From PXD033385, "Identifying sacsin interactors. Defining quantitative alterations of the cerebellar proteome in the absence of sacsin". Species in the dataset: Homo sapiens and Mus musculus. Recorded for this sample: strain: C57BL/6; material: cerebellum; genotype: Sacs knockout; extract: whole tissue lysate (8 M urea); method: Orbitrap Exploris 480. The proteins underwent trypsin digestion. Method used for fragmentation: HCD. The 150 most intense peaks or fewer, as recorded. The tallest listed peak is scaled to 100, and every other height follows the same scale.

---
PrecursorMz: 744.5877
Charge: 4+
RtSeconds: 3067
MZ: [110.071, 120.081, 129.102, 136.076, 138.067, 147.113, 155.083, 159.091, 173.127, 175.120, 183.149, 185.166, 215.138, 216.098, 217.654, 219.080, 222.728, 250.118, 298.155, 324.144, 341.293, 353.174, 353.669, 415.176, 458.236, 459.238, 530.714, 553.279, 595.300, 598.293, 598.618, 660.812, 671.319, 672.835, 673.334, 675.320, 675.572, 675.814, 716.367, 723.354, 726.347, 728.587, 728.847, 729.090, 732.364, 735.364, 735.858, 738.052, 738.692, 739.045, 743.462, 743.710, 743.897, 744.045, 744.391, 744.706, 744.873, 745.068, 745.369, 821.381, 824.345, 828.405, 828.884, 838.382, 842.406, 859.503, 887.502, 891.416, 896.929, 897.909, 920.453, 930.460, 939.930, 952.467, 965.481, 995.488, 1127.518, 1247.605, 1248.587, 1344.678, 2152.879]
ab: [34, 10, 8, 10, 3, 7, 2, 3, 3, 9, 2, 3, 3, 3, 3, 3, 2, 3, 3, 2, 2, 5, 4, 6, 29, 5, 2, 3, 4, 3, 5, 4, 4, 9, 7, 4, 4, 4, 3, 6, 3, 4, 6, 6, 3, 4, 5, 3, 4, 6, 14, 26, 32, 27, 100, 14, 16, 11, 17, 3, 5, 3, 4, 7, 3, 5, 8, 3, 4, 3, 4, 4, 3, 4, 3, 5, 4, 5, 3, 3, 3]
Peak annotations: 175.120 y_1 +R, 458.236 y_4 +PAD, 595.300 y_5 +H, 298.155 y_5++, 723.354 y_6 +Q, 838.382 y_7 +D, 671.319 y_11++, 896.929 y_14++ +HWQ, 675.320 y_21++++, 415.176 b_3 +NYH, 824.345 b_6 +M[Oxidation]YV, 660.812 b_10++, 891.416 b_13++ +WQF, 353.174 y_6-H2O++, 353.669 y_6-NH3++, 726.347 y_12-H2O++, 939.930 b_14-NH3++, 250.118 a_2, 110.071 Imm-H, 120.081 Imm-F, 136.076 Imm-Y, 159.091 Imm-W, 459.238 y_4 isotope, 675.572 y_21++++ isotope
Suggested sequence: NYHM[Oxidation]YVYPVHWQFNELDQHPADR (confidence 90%)
Precursor error: -1.0 ppm; Intensity explained: 28%; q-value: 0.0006; Organism: Mus musculus; Residues whose order the peaks leave open: N1-Y2, M4-V6, Y7-V9, W11-Q12, N14-L16, P20-D22